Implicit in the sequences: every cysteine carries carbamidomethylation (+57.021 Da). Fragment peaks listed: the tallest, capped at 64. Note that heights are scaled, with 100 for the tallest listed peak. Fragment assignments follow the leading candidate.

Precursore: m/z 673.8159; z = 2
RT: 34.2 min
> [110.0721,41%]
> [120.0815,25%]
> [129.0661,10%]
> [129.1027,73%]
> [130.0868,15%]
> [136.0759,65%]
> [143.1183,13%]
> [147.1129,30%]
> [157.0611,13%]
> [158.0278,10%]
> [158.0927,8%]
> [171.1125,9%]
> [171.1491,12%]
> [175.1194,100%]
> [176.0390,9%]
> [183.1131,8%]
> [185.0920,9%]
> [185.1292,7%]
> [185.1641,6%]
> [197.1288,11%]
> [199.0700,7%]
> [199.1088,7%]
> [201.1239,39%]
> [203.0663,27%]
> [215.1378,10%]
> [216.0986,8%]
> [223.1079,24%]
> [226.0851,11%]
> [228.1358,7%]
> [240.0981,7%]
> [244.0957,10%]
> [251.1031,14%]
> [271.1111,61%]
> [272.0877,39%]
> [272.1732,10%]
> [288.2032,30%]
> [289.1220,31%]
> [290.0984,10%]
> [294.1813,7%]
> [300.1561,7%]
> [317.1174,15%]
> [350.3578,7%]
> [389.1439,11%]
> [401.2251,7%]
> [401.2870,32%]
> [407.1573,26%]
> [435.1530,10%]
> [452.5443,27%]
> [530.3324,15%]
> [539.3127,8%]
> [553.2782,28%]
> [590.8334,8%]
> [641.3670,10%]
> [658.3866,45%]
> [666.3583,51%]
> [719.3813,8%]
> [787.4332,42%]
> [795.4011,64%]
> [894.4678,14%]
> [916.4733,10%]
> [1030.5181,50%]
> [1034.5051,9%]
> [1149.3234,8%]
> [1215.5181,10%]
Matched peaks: 175.1194 = y1, 288.2032 = y2, 401.2870 = y3, 530.3324 = y4, 658.3866 = y5, 787.4332 = y6, 916.4733 = y7, 1030.5181 = y8, 158.0927 = y1-NH3, 641.3670 = y5-NH3, 129.1027 = a1
Shortlist:
- [+43.0058]-LCNEEQELLR [0.90]
Calculated monoisotopic mass: 1345.6296 Da | Intensity explained: 31% | Backbone bonds with an ion: 8 of 9 | Protein: Cell division cycle protein 16 homolog (CDC16, Q13042) | Residues: 193-202 | Order not fixed by the main ion series: L1-C2
Further peaks fit a co-eluting peptide: SDSYVELSQYR (2+), giving 203.0663 = b2, 290.0984 = b3, 666.3583 = y5, 795.4011 = y6, 894.4678 = y7

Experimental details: The origin of the sample is Homo sapiens. Proteins were cut into peptides with trypsin. Fragmentation used: HCD.